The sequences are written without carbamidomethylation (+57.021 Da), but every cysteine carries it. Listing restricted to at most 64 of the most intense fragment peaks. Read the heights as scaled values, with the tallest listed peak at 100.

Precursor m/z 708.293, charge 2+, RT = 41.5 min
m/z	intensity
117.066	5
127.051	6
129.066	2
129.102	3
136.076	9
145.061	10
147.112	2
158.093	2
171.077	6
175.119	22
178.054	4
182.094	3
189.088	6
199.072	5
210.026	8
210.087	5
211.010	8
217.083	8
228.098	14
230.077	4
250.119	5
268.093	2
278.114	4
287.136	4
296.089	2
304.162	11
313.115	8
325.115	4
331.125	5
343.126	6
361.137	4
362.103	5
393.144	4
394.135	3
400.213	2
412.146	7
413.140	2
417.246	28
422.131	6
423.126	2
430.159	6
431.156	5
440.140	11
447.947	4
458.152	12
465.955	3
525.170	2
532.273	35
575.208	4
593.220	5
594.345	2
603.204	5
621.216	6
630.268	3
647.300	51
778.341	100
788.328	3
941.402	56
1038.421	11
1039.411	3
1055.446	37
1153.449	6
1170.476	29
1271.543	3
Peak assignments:
mz,ion
175.119,y1 +R
304.162,y2 +E
417.246,y3 +I
532.273,y4 +D
647.300,y5 +D
778.341,y6 +M
941.402,y7 +Y
1055.446,y8 +N
1170.476,y9 +D
145.061,b2 +GS
361.137,b4 +TD
158.093,y1-NH3
287.136,y2-NH3
630.268,y5-NH3
1038.421,y8-NH3
1153.449,y9-NH3
127.051,b2-H2O
228.098,b3-H2O
343.126,b4-H2O
458.152,b5-NH3
621.216,b6-NH3
117.066,a2
171.077,int(ST-H2O)
189.088,int(ST)
199.072,int(TD-H2O)
217.083,int(TD)
230.077,int(DN)
250.119,int(NY-CO)
278.114,int(NY)
313.115,int(TDN-H2O)
331.125,int(TDN)
362.103,int(MDD)
393.144,int(DNY)
136.076,imm(Y)
First choice: GSTDNYMDDIER
Confidence in the match: 99%
Theoretical neutral mass: 1414.5671 Da; Explained intensity: 81%; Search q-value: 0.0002; Measured neutral mass: 1414.571 Da; Order not shown by the fragments: G1-S2

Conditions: The digestion used trypsin. Instrument = Q Exactive; fragmentation = HCD.